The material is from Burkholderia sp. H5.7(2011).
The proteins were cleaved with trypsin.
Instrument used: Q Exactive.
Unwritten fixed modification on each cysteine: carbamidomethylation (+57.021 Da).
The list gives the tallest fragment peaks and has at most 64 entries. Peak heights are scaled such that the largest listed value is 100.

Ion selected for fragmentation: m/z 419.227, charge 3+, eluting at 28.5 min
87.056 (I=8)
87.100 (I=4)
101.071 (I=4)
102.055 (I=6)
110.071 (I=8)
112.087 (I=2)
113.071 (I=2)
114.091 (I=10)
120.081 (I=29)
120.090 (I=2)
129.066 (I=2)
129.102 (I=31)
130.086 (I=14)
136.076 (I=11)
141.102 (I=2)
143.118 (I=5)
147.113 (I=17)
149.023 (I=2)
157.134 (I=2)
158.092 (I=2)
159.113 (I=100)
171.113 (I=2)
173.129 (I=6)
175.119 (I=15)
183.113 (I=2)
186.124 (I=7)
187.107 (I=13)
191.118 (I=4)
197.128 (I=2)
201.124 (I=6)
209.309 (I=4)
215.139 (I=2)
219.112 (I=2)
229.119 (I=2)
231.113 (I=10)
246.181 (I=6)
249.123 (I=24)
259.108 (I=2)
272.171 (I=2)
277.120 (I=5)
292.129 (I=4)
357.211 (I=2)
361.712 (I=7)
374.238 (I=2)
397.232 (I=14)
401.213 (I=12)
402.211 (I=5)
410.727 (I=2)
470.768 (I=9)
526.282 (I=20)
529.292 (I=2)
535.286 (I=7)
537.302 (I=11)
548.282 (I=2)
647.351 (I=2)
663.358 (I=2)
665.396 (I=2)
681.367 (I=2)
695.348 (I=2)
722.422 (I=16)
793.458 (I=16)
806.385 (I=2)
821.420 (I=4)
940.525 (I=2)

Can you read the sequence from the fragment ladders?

Precursor m/z = 419.227, charge = 3+, neutral mass = 1254.659 Da.

y ions read from the C-terminal end; the starting point is water plus a proton (19.018):
y1 147.113: +128.095 = K
y2 246.181: +99.068 = V
y3 374.238: +128.057 = Q
y4 537.302: +163.064 = Y
y5 665.396: +128.094 = K
y6 722.422: +57.026 = G
y7 793.458: +71.036 = A
y8 940.525: +147.067 = F
From the last y ion up to MH+: 315.14 = a gap that fits E + W (order open)

Putting the steps together: [315.14]FAGKYQVK. This is not a full sequence.

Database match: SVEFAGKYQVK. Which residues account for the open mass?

315.14: SVE, 315.143 by calculation
The whole peptide comes to 1254.661 Da, against 1254.659 measured.

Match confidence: 0.99
Peak annotations: y_1 at 147.11, y_2 at 246.18, y_3 at 374.24, y_4 at 537.30, y_5 at 665.40, y_6 at 722.42, y_6^2+ at 361.71, y_7 at 793.46, y_7^2+ at 397.23, y_8 at 940.53, y_8^2+ at 470.77, y_9^2+ at 535.29, b_2 at 187.11, y_1-18 at 129.10, y_1-17 at 130.09, y_3-17 at 357.21, y_9-18^2+ at 526.28, a_2 at 159.11, internal AG at 129.07, internal GK at 186.12, internal FA-28 at 191.12, internal VE-28 at 201.12, internal FA at 219.11, internal VE at 229.12, internal EF-28 at 249.12, internal EF-18 at 259.11, internal EF at 277.12, internal YQ at 292.13, Imm-Q at 101.07, Imm-E at 102.06, Imm-F at 120.08, Imm-Y at 136.08